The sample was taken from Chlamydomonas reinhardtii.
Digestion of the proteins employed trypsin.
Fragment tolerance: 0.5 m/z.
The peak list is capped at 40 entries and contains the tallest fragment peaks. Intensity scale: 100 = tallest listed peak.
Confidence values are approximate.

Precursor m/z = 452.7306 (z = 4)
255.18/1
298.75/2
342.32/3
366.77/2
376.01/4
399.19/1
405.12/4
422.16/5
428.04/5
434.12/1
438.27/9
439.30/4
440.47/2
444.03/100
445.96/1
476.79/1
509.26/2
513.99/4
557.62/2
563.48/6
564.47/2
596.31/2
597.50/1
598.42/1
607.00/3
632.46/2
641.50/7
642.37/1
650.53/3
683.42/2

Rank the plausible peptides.
HKVDHYVFVSSAGAYK
Confidence: firm

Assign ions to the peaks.
444.03 -> y12+++, 438.27 -> y4, 563.48 -> b9++, 513.99 -> b8++, 439.30 -> y4 iso1, 607.00 -> b10++, 342.32 -> y7++, 650.53 -> b11++, 509.26 -> y5